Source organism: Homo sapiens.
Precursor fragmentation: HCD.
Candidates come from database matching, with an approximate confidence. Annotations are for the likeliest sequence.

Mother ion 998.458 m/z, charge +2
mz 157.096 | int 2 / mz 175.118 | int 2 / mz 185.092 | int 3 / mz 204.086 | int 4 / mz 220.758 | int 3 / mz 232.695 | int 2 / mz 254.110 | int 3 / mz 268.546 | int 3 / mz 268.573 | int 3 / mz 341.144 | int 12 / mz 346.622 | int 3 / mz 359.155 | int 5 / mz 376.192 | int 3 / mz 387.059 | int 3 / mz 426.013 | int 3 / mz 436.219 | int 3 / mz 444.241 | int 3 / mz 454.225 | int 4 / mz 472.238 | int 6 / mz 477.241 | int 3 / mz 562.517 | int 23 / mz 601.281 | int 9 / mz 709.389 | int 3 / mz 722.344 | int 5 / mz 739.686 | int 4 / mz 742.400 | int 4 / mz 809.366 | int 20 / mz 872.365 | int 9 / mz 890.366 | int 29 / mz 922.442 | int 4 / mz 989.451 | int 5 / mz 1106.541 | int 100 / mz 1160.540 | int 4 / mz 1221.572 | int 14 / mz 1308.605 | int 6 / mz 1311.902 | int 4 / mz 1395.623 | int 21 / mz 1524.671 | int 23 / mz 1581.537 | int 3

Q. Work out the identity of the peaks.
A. 175.12 y(1); 376.19 y(3); 477.24 y(4); 722.34 y(7); 809.37 y(8); 1106.54 y(11); 1221.57 y(12); 1308.61 y(13); 1395.62 y(14); 1524.67 y(15); 185.09 b(2); 359.16 b(4); 472.24 b(5); 601.28 b(6); 890.37 b(9); 254.11 b(3)-H2O; 341.14 b(4)-H2O; 454.23 b(5)-H2O; 872.37 b(9)-H2O; 157.10 a(2); 444.24 a(5); 989.45 parent-H2O++

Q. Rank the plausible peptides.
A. PSSSIESSDPSLSSSATSNR, almost certain

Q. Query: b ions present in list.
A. b2, b4, b5, b6 and b9.